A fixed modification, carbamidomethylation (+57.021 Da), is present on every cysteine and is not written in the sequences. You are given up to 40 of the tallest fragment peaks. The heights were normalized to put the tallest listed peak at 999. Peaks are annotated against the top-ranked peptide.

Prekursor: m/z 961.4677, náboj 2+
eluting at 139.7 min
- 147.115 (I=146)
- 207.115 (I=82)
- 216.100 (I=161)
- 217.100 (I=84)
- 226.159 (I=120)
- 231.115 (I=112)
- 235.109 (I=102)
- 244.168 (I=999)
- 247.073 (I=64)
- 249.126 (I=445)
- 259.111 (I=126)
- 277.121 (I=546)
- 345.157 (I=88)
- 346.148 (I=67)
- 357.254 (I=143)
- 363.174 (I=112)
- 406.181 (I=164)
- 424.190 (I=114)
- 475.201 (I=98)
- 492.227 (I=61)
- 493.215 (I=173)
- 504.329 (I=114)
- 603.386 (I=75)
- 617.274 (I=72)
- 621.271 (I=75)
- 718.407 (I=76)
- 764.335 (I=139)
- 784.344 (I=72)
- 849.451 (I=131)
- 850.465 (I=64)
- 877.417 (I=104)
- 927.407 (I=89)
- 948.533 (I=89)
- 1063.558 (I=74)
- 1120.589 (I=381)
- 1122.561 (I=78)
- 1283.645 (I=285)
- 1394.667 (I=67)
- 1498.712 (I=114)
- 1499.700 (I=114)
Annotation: {"244.168": "y2", "277.121": "b2", "249.126": "a2", "1120.589": "y10", "1283.645": "y11", "493.215": "b4-H2O", "406.181": "b3-H2O", "216.100": "internal-SQ", "147.115": "y1", "357.254": "y3", "849.451": "y7", "259.111": "b2-H2O", "226.159": "y2-H2O", "504.329": "y4", "1498.712": "y13", "424.190": "b3", "235.109": "internal-FS", "948.533": "y8", "217.100": "internal-FS-H2O", "207.115": "internal-FS-CO", "718.407": "y6", "621.271": "b5-H2O", "603.386": "y5", "1063.558": "y9", "784.344": "b6-H2O", "346.148": "internal-DVM", "1394.667": "y12-NH3"}
Top candidate: EFFSQYGDVMDVFIPK [99%]
Calculated mass: 1920.8968 Da; Mass error: +12.5 ppm; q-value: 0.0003; Precursor neutral mass: 1920.921 Da; Order not shown by the fragments: E1-F2, S4-Q5

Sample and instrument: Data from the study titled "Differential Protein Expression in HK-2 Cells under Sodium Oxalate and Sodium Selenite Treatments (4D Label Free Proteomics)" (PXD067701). The material is from Homo sapiens. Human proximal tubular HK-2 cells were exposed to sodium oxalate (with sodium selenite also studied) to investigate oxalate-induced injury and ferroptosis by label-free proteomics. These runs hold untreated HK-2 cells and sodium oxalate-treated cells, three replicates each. The sample: strain: HK-2; material: cells; treatment: sodium oxalate. The proteins were cleaved with trypsin. Peptides were fragmented with HCD and the spectra were recorded on Q Exactive.